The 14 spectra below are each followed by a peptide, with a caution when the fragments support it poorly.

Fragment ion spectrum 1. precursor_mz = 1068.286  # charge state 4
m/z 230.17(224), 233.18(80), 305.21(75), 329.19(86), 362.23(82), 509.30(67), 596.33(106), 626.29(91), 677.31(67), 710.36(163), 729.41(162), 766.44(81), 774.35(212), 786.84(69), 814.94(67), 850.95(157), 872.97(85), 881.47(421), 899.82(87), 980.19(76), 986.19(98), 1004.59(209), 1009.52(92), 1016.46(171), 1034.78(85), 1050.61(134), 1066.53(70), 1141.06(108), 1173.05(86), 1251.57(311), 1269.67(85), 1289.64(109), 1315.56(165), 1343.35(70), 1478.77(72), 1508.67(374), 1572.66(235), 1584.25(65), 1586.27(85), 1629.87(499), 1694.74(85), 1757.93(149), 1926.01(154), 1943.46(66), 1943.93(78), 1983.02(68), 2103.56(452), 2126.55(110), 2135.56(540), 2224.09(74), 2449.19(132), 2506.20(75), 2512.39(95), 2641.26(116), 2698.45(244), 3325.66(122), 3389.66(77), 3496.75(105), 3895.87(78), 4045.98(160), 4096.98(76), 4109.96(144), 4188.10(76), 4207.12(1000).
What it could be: unassigned

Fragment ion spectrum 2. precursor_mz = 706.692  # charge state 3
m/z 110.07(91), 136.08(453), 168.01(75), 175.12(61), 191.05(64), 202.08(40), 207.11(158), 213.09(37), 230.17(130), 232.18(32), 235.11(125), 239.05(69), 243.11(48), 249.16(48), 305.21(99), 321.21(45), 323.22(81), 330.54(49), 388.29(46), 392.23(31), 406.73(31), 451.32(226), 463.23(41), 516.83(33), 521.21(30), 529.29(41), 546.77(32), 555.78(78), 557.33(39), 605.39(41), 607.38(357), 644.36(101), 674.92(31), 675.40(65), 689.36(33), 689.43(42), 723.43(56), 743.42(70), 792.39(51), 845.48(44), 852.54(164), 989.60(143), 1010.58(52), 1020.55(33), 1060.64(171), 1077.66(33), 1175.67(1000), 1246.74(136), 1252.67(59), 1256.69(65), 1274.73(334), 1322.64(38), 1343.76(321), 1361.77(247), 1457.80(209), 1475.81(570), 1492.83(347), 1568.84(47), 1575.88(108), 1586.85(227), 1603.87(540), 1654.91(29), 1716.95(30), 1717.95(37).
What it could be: {"[+304.2071]-K[+304.2071]DHADVSNQLYAC[+45.9877]": "strong"}
Peak labels: 1175.67 [b5]; 1475.81 [b8]; 1603.87 [b9]; 136.08 [Imm-Y]; 1274.73 [b6]; 1343.76 [b7-H2O]; 1361.77 [b7]; 1586.85 [b9-NH3]; 1457.80 [b8-H2O]; 1060.64 [b4]; 852.54 [b2]; 207.11 [internal YA-CO]; 989.60 [b3]; 1246.74 [a6]; 235.11 [internal YA]; 1575.88 [a9]; 305.21 [intact tag]; 110.07 [Imm-H]; 168.01 [y1]; 239.05 [y2]; 243.11 [internal NQ]; 202.08 [internal SN]; 1717.95 [b10 13C]; 1716.95 [b10]

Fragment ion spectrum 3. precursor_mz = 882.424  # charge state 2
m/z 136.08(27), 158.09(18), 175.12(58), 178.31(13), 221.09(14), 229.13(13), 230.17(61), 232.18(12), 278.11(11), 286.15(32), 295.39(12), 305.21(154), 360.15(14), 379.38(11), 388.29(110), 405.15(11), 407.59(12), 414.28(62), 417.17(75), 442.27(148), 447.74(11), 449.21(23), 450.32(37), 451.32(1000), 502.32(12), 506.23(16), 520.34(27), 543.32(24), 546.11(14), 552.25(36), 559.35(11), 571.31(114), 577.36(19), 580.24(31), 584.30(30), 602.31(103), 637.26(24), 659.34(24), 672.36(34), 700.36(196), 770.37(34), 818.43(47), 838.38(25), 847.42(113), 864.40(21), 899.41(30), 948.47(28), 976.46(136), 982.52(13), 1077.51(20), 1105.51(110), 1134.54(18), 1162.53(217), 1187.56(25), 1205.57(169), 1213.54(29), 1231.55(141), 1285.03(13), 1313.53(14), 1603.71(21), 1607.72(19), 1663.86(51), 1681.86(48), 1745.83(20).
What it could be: {"[+304.2071]-HEEFEEGC[+47.9847]K[+304.2071]": "weak"}
Peak labels: 451.32 [y1]; 1162.53 [b7]; 700.36 [b3]; 305.21 [intact tag]; 442.27 [b1]; 976.46 [b5]; 571.31 [b2]; 847.42 [b4]; 1105.51 [b6]; 602.31 [y2]; 414.28 [a1]; 672.36 [a3]; 770.37 [y4-H2O]; 584.30 [y2-H2O]; 899.41 [y5-H2O]; 948.47 [a5]; 659.34 [y3]; 543.32 [a2]; 1077.51 [a6]; 1313.53 [b8]

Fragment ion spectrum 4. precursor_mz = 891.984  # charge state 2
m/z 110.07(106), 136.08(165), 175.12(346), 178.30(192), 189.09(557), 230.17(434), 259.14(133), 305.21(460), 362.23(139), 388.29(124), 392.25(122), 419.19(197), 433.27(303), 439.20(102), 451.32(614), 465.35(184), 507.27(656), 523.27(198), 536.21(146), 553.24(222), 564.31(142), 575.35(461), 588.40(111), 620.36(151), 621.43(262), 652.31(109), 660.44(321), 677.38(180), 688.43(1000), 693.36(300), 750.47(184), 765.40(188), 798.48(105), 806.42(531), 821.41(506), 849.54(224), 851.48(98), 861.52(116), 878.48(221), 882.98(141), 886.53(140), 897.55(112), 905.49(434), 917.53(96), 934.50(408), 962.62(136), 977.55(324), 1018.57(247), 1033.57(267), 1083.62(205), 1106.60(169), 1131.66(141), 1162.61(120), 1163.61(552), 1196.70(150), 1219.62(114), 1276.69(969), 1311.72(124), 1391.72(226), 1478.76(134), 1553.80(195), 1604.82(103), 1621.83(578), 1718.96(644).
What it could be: {"(tmtpro)-SDIGEVILVGGM(diox)TR": "strong"}
Monoisotopic mass: 1781.9518 Da
Bonds covered: 11 of 13
Peak labels: 1276.69 [y12]; 507.27 [b2]; 1163.61 [y11]; 806.42 [b5]; 305.21 [intact tag]; 905.49 [b6]; 175.12 [y1]; 977.55 [y9]; 1018.57 [b7]; 1391.72 [y13]; 553.24 [y5]; 878.48 [y8]; 765.40 [y7]; 677.38 [b4]; 620.36 [b3]; 536.21 [y5-NH3]; 882.98 [precursor-H2O²⁺]; 1131.66 [b8]; 259.14 [y2-NH3]; 392.25 [b1]; 652.31 [y6]; 439.20 [y3]

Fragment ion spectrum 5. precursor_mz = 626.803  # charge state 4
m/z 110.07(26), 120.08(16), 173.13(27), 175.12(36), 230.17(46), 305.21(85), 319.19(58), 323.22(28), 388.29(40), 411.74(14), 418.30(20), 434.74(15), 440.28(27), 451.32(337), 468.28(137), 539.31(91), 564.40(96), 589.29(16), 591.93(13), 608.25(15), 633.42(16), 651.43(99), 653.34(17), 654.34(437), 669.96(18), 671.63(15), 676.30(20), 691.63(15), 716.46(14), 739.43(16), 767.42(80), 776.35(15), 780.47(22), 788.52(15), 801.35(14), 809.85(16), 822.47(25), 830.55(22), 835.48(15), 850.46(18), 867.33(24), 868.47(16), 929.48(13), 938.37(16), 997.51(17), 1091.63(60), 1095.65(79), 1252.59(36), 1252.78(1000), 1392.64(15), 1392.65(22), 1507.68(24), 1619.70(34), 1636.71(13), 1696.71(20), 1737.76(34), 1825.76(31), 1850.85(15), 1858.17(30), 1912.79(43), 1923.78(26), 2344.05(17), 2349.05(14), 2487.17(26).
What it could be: {"(tmtpro)-YADLTEDQLPSC(mmts)ESLK(tmtpro) with a calcium ion in place of two protons (+37.947 Da) (unlocalised)": "weak"}
Peak labels: 654.34 [b3]; 451.32 [y1]; 468.28 [b1]; 651.43 [y3]; 564.40 [y2]; 539.31 [b2]; 305.21 [intact tag]; 767.42 [b4]; 1252.59 [precursor²⁺]; 1737.76 [y12]; 1619.70 [y11-NH3]; 440.28 [a1]; 1507.68 [y10]; 780.47 [y4]; 850.46 [b5-H2O]; 997.51 [b6]; 739.43 [a4]; 633.42 [y3-H2O]; 868.47 [b5]; 809.85 [y11-H2O²⁺]; 1850.85 [y13]; 929.48 [y5]; 1636.71 [y11]

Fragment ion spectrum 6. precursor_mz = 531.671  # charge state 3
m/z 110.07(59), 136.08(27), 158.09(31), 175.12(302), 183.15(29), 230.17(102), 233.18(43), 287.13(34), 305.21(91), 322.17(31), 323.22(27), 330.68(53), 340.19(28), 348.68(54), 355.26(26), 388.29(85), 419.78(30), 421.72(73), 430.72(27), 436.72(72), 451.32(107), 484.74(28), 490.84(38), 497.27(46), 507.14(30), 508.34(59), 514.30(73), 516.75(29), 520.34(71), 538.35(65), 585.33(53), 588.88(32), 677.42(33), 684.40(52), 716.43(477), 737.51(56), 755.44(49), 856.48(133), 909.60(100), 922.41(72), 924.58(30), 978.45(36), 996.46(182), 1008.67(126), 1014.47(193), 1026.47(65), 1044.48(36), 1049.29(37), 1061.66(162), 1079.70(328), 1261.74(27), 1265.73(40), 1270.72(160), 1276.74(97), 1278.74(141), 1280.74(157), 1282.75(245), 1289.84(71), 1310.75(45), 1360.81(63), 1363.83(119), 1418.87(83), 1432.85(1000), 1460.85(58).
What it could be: {"(tmtpro)-K(tmtpro)TAVAPIER": "very strong"}
Monoisotopic mass: 1591.9907 Da
Bonds covered: 8 of 8
Specificity: one end was not made by the enzyme
Peak labels: 1079.70 [b5]; 175.12 [y1]; 856.48 [y8]; 1008.67 [b4]; 909.60 [b3]; 305.21 [intact tag]; 1418.87 [b8]; 514.30 [y4]; 1289.84 [b7]; 737.51 [b1]; 585.33 [y5]; 684.40 [y6]; 755.44 [y7]; 497.27 [y4-NH3]; 287.13 [y2-NH3]; 588.88 [b6²⁺]; 158.09 [y1-NH3]; 419.78 [b2²⁺]; 340.19 [internal PIE]

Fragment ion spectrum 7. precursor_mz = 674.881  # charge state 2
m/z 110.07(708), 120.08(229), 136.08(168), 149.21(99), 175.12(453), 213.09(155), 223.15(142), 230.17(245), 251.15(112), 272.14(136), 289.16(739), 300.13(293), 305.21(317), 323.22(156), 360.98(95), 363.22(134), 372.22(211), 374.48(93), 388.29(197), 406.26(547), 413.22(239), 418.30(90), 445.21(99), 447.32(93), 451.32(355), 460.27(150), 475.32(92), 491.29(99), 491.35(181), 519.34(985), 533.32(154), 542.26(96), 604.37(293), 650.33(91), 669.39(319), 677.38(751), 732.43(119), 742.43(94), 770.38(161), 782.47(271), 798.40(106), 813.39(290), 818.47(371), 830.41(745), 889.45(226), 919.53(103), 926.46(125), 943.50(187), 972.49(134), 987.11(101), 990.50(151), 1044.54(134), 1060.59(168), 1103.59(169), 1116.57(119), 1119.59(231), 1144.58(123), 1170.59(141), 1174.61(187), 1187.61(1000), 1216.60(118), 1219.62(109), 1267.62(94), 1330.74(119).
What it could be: {"(tmtpro)-TIPW(ox)LENR": "weak", "(tmtpro)-TIP(ox)WLENR": "very weak"}
The doubt is over which residue is modified.
Peak labels (first sequence): 519.34 [b2]; 830.41 [y6]; 289.16 [y2]; 406.26 [b1]; 175.12 [y1]; 818.47 [b4]; 305.21 [intact tag]; 813.39 [y6-NH3]; 413.22 [internal IPW(ox)]; 943.50 [y7]; 491.35 [a2]; 1060.59 [b6]; 272.14 [y2-NH3]; 445.21 [internal W(ox)LE]; 542.26 [internal PW(ox)LE]

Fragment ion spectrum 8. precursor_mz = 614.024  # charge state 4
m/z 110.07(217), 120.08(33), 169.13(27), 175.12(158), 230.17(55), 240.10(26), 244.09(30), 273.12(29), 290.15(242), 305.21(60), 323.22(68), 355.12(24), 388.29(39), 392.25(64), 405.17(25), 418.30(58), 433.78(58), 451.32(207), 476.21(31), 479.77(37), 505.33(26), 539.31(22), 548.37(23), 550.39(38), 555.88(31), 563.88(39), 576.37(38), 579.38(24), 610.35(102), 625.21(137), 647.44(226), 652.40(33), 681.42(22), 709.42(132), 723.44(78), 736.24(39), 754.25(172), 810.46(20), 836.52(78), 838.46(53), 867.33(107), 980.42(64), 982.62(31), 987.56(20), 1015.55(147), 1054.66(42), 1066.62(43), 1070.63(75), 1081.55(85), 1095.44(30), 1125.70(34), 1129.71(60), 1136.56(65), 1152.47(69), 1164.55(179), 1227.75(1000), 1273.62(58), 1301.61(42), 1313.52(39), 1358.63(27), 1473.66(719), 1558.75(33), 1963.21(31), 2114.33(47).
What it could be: {"[+304.2071]-K[+304.2071]EC[+45.9877]C[+45.9877]HGDLLEC[+45.9877]ADDR": "strong"}
Peak labels: 1473.66 [b7]; 290.15 [y2]; 110.07 [Imm-H]; 1164.55 [b4]; 754.25 [y6]; 175.12 [y1]; 1015.55 [b3]; 625.21 [y5]; 867.33 [y7]; 1152.47 [y10]; 1136.56 [a4]; 980.42 [y8]; 305.21 [intact tag]; 1273.62 [a5]; 433.78 [b2²⁺]; 1301.61 [b5]; 736.24 [y6-H2O]; 476.21 [y4]; 1095.44 [y9]; 273.12 [y2-NH3]; 1358.63 [b6]; 405.17 [y3]; 987.56 [a3]

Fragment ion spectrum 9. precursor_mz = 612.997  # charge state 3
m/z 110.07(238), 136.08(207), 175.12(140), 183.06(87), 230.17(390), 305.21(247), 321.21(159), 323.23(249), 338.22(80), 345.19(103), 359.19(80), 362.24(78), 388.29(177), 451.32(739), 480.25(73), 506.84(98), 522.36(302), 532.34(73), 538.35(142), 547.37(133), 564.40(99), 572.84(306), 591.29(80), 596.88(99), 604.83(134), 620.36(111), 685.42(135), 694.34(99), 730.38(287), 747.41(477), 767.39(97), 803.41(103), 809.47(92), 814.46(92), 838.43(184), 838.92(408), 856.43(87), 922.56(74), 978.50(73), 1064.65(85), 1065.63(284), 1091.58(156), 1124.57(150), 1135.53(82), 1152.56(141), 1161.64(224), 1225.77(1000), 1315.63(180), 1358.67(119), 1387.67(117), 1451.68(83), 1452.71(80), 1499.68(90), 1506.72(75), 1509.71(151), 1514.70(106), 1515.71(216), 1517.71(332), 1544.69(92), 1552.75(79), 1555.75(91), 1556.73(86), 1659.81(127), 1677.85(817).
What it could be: {"(tmtpro)-GRNDLM(diox)EYAK(tmtpro)": "strong"}
Monoisotopic mass: 1835.9697 Da
Bonds covered: 6 of 9
Peak labels: 451.32 [y1]; 747.41 [b4]; 522.36 [y2]; 730.38 [b4-NH3]; 305.21 [intact tag]; 136.08 [Imm-Y]; 1315.63 [b8]; 1124.57 [a7]; 1152.56 [b7]; 685.42 [y3]; 814.46 [y4]; 1135.53 [b7-NH3]; 362.24 [b1]; 480.25 [y5-H2O²⁺]

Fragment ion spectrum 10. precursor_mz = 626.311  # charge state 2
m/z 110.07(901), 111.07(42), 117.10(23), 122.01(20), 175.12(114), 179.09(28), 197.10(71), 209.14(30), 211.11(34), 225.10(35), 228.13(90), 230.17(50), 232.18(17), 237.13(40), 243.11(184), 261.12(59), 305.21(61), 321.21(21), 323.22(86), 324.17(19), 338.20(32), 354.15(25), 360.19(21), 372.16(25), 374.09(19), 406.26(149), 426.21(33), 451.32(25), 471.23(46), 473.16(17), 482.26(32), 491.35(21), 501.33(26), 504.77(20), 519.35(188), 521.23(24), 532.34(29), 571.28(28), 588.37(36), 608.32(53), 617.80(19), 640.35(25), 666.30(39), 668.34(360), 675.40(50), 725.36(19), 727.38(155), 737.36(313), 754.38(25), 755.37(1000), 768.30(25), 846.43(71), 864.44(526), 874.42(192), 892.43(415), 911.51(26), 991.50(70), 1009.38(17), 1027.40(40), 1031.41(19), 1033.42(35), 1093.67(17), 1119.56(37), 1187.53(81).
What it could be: {"[+304.2071]-TIC[+45.9877]SHVQN": "strong"}
Peak labels: 755.37 [b4]; 110.07 [Imm-H]; 864.44 [a5]; 892.43 [b5]; 668.34 [b3]; 737.36 [b4-H2O]; 874.42 [b5-H2O]; 519.35 [b2]; 243.11 [y2-H2O]; 727.38 [a4]; 406.26 [b1]; 228.13 [internal VQ]; 197.10 [internal SH-CO]; 991.50 [b6]; 305.21 [intact tag]; 261.12 [y2]; 237.13 [internal HV]; 1119.56 [b7]; 225.10 [internal SH]; 209.14 [internal HV-CO]; 501.33 [b2-H2O]; 640.35 [a3]; 360.19 [y3]; 491.35 [a2]; 324.17 [internal SHV]; 374.09 [internal C[+45.9877]SH]; 617.80 [precursor-NH3²⁺]; 473.16 [internal C[+45.9877]SHV]

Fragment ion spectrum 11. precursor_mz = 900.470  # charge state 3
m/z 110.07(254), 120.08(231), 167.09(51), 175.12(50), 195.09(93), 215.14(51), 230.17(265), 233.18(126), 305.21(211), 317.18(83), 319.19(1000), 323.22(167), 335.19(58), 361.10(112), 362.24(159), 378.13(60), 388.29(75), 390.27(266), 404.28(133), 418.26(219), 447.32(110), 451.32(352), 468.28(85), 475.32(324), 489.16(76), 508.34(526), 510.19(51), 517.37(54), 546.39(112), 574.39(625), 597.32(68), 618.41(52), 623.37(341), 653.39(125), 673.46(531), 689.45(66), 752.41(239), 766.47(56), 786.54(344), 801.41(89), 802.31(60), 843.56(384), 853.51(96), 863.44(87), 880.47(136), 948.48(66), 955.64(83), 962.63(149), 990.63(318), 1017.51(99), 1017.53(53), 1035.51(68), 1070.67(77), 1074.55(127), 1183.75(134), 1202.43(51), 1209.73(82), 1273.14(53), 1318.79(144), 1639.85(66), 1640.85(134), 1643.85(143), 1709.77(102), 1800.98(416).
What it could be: {"[+304.2071]-GLVVLGFPC[+45.9877]NQFGHQEN[+0.9840]GK[+304.2071]": "strong"}
Peak labels: 574.39 [b3]; 673.46 [b4]; 508.34 [y2]; 843.56 [b6]; 451.32 [y1]; 786.54 [b5]; 623.37 [y3]; 475.32 [b2]; 990.63 [b7]; 110.07 [Imm-H]; 752.41 [y4]; 120.08 [Imm-F]; 305.21 [intact tag]; 362.24 [b1]; 962.63 [a7]; 880.47 [y5]; 1074.55 [y7]; 361.10 [internal PC[+45.9877]N]; 546.39 [a3]; 447.32 [a2]; 1709.77 [y12]; 195.09 [internal GH]; 863.44 [y5-NH3]; 489.16 [internal PC[+45.9877]NQ]; 1017.53 [y6]; 167.09 [internal GH-CO]; 510.19 [internal HQEN[+0.9840]]

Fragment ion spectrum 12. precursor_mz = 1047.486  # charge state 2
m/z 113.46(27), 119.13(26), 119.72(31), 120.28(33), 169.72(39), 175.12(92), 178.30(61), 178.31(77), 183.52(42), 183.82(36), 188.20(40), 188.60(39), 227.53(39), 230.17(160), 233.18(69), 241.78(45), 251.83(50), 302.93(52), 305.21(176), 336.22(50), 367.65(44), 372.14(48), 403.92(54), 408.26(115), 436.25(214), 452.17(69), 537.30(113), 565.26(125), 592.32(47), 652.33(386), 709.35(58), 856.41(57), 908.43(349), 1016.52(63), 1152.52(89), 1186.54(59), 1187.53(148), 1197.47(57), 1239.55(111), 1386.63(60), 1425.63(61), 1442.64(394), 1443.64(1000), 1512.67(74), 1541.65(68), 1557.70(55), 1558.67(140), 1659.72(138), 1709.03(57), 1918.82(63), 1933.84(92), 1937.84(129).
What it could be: {"[+304.2071]-MTN[+0.9840]GFSGADLTEIC[+45.9877]QR": "strong"}
Peak labels: 1442.64 [y13]; 652.33 [b3]; 908.43 [y7]; 436.25 [b1]; 305.21 [intact tag]; 565.26 [y4]; 408.26 [a1]; 537.30 [b2]; 175.12 [y1]; 452.17 [y3]; 1186.54 [b9]; 709.35 [b4]; 856.41 [b5]

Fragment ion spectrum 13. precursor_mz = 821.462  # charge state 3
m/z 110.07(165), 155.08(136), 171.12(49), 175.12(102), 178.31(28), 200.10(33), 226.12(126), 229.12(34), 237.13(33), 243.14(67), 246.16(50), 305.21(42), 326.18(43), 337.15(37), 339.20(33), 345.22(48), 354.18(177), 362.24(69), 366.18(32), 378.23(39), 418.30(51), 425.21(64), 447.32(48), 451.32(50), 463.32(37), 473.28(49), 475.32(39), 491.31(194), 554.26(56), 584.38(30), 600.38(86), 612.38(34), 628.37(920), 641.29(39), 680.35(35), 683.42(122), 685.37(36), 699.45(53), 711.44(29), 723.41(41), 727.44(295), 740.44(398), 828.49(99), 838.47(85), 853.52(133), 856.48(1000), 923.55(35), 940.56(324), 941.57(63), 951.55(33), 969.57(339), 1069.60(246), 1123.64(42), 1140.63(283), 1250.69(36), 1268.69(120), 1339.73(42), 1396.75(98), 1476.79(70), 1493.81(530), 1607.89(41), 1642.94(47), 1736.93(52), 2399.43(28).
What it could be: {"(tmtpro)-GIH(ox)VEIPGAQAESLGPLQVAR": "moderate"}
Peak labels: 856.48 [b5]; 628.37 [b3]; 1493.81 [y15]; 740.44 [y7]; 969.57 [b6]; 940.56 [y9]; 727.44 [b4]; 1140.63 [y11]; 1069.60 [y10]; 354.18 [internal PGAQ]; 110.07 [Imm-H]; 155.08 [internal PG]; 853.52 [y8]; 226.12 [internal PGA]; 683.42 [y6]; 1268.69 [y12]; 175.12 [y1]; 828.49 [a5]; 1396.75 [y14]; 600.38 [a3]; 838.47 [b5-H2O]; 1476.79 [y15-NH3]; 362.24 [b1]; 425.21 [internal PGAQA]; 941.57 [a6]; 554.26 [internal PGAQAE]; 699.45 [a4]; 246.16 [y2]; 473.28 [y4]; 345.22 [y3]; 447.32 [a2]; 1339.73 [y13]; 305.21 [intact tag]; 1123.64 [b8]; 723.41 [y7-NH3]; 475.32 [b2]; 1250.69 [y12-H2O]; 229.12 [internal VE]; 200.10 [internal AQ]; 339.20 [internal PLQ]; 951.55 [b6-H2O]

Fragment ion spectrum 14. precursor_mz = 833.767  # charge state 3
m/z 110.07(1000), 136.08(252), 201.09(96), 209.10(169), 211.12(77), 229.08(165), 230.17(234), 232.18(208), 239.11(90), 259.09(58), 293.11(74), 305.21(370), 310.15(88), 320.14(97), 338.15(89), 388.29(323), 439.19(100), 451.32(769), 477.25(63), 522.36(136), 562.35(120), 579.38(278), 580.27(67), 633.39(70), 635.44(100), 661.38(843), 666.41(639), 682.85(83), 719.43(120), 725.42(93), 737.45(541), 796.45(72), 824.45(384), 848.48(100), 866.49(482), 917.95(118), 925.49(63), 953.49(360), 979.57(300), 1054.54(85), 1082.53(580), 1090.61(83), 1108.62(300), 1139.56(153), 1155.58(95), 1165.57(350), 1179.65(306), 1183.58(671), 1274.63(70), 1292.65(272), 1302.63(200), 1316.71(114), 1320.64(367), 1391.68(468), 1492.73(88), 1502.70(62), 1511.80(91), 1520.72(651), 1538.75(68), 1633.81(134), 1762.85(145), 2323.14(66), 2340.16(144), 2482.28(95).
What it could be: {"(tmtpro)-QK(succ)YEETHAELEASQK(tmtpro)": "strong"}
Monoisotopic mass: 2498.2786 Da
Bonds covered: 13 of 14
Peak labels: 110.07 [Imm-H]; 661.38 [b2]; 451.32 [y1]; 1183.58 [b6]; 1520.72 [b9]; 666.41 [y3]; 1082.53 [b5]; 737.45 [y4]; 866.49 [y5]; 1391.68 [b8]; 824.45 [b3]; 305.21 [intact tag]; 1320.64 [b7]; 953.49 [b4]; 1165.57 [b6-H2O]; 1179.65 [y8]; 979.57 [y6]; 1108.62 [y7]; 579.38 [y2]; 1292.65 [a7]; 136.08 [Imm-Y]; 1302.63 [b7-H2O]; 209.10 [internal HA]; 1762.85 [b11]; 1633.81 [b10]; 562.35 [y2-NH3]; 1316.71 [y9]; 848.48 [y5-H2O]; 439.19 [internal ETHA]; 320.14 [internal HAE-H2O]; 201.09 [internal AE]; 1155.58 [a6]; 239.11 [internal TH]; 338.15 [internal HAE]; 310.15 [internal THA]; 1492.73 [a9]; 1054.54 [a5]; 1090.61 [y7-H2O]; 211.12 [internal TH-CO]; 293.11 [internal YE]; 796.45 [a3]; 633.39 [a2]; 477.25 [b4²⁺]; 925.49 [a4]; 1502.70 [b9-H2O]; 259.09 [internal EE]

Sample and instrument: Source organism: Mus musculus. The sample was digested using trypsin. Spectra were acquired on Orbitrap Fusion Lumos.